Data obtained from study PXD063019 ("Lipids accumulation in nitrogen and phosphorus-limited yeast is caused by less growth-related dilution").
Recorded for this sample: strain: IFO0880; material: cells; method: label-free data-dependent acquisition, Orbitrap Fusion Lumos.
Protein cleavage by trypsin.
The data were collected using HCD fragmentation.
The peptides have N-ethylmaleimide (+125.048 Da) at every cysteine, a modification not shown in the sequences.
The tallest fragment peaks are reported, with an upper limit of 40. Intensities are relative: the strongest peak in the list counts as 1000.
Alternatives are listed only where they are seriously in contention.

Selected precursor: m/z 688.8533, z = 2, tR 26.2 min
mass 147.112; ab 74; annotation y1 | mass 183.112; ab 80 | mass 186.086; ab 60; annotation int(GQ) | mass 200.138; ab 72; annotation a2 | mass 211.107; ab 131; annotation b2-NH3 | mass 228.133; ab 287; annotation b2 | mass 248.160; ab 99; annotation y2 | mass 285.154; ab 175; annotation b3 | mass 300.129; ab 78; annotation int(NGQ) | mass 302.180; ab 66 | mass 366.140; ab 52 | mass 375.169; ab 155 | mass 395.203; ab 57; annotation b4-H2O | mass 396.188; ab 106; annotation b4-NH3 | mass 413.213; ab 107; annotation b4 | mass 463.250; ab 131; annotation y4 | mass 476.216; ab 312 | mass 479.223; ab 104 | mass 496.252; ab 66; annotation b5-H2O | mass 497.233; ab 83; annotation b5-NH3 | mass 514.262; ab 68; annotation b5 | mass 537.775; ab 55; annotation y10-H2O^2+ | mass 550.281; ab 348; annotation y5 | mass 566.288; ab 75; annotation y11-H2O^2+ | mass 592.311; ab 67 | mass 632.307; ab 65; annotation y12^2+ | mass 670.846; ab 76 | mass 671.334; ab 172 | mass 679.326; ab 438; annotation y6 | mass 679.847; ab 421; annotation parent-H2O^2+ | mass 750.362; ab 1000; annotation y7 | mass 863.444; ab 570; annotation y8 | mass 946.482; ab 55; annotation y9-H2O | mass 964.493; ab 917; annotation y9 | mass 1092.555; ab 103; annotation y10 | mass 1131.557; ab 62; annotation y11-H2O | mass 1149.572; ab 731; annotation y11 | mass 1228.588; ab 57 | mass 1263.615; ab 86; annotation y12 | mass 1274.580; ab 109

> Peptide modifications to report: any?
The answer is no.

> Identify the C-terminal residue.
K, that is, lysine.

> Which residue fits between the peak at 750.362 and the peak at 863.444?
A difference of 113.082 is observed; it matches leucine or isoleucine (L/I), residue mass 113.084.

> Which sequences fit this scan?
LNGQTLAESSQTK (99%)

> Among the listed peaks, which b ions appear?
b2, b3, b4 and b5.

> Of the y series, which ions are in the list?
y1, y2, y4, y5, y6, y7, y8, y9, y10, y11 and y12.

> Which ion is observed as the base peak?
Peak at m/z 750.362, assigned y7: the last 7 residues (AESSQTK), charge 1+.

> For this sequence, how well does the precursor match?
Compared with the calculated m/z (688.8544), the error amounts to -1.7 ppm.